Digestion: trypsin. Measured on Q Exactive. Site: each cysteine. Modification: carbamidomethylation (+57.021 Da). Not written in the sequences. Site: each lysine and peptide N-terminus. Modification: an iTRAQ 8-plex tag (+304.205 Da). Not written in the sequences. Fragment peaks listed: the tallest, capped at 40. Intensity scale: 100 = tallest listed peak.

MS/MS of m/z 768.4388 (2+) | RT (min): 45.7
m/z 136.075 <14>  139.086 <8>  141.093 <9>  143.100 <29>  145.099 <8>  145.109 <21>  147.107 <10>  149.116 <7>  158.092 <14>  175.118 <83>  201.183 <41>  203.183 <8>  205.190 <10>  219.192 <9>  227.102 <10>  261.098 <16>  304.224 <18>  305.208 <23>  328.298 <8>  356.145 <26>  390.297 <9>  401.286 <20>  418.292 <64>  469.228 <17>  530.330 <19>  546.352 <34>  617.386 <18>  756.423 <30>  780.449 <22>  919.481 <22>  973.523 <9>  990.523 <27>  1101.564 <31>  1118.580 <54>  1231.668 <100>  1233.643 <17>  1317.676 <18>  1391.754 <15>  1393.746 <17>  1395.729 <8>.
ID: LQAYPEELIR
Probability: 99%
Alternatives: n/a
Theoretical neutral mass: 1534.8662 Da; Error: -2.0 ppm; Share of listed intensity explained: 67%; Measured neutral mass: 1534.863 Da; Order not shown by the fragments: P5-E6
Peaks accounted for:
mz,ion
175.118,y1
401.286,y3
530.330,y4
756.423,y6
919.481,y7
990.523,y8
1118.580,y9
418.292,b1
546.352,b2
617.386,b3
780.449,b4
158.092,y1-NH3
1101.564,y9-NH3
1231.668,b8-NH3
390.297,a1
227.102,internal PE
356.145,internal PEE
469.228,internal PEEL
136.075,Imm-Y